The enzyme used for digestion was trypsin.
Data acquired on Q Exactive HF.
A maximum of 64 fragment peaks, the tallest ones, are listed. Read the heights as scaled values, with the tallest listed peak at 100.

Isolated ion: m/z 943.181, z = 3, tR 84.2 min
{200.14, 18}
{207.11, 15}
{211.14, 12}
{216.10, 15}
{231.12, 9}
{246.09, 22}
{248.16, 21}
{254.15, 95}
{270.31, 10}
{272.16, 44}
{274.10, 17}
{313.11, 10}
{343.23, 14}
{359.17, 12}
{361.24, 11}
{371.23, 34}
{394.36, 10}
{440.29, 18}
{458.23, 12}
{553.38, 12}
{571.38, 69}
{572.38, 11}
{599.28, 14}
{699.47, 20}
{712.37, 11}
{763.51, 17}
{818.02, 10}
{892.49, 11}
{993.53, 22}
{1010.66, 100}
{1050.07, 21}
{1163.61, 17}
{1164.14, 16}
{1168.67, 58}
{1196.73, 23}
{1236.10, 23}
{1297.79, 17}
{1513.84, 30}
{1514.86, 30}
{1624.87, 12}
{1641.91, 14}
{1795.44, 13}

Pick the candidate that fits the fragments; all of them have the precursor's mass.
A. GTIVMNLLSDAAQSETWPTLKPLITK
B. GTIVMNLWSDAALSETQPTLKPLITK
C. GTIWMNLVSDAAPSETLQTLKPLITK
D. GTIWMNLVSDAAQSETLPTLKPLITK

Which one? A, GTIVMNLLSDAAQSETWPTLKPLITK.

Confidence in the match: very high
Peak identities:
  1010.66 y9+
  254.15 b3-H2O+
  571.38 y5+
  272.16 b3+
  371.23 b4+
  1514.86 y13+ iso1
  1513.84 y13+
  1196.73 y10+
  993.53 y18++
  246.09 internal-MN
  248.16 y2+
  1050.07 y19++
  699.47 y6+
  440.29 internal-PTLK
  1297.79 y11+
  274.10 internal-SDA
  216.10 internal-QS
  599.28 b6-NH3+
  1641.91 y14+
  343.23 y3-H2O+
  359.17 internal-MNL
  1624.87 y14-NH3+
  553.38 y5-H2O+
  211.14 internal-PL
  892.49 y16++
  361.24 y3+
  712.37 b7-NH3+
  231.12 internal-VM